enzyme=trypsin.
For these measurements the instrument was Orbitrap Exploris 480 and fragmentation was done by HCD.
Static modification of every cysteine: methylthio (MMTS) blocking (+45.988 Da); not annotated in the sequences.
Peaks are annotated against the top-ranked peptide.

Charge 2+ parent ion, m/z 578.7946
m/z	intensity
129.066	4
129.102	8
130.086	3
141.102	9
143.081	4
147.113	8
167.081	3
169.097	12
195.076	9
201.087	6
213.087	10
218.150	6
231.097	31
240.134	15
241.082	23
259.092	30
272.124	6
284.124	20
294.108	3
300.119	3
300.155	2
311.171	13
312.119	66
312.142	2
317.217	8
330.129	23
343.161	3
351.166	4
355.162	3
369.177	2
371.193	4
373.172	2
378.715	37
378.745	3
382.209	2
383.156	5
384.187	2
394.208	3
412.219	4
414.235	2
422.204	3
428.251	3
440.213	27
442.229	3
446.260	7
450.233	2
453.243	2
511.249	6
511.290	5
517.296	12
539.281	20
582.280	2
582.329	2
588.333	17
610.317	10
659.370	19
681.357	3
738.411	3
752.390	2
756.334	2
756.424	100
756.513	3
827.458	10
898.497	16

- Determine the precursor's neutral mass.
  1155.575 Da. Working: subtract the proton mass 1.00728 from the m/z, then multiply by 2.

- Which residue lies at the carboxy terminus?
  Lysine (K)

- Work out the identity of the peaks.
  756.42 is y8 | 312.12 is b3-H2O | 378.72 is y8++ | 231.10 is a2 | 259.09 is b2 | 440.21 is int(PAAAE) | 241.08 is b2-H2O | 330.13 is b3 | 539.28 is int(PAAAEV) | 659.37 is y7 | 588.33 is y6 | 898.50 is y10 | 240.13 is int(AAP) | 311.17 is int(AAPA) | 517.30 is y5 | 169.10 is int(AP) | 827.46 is y9 | 141.10 is int(AP-CO) | 317.22 is y3 | 129.10 is y1-H2O | 147.11 is y1 | 446.26 is y4 | 218.15 is y2 | 201.09 is int(EA) | 272.12 is int(EAA) | 383.16 is b4-H2O | 371.19 is int(AAEV) | 143.08 is int(AA) | 130.09 is y1-NH3 | 343.16 is int(AAAE) | 428.25 is y4-H2O | 738.41 is y8-H2O | 300.16 is int(AEV) | 369.18 is int(EAAP) | 414.24 is y9++

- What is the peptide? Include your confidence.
  EEAAPAAAEVAK
Conf.: 0.99
Could also be: none

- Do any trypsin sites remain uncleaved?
  The peptide contains none.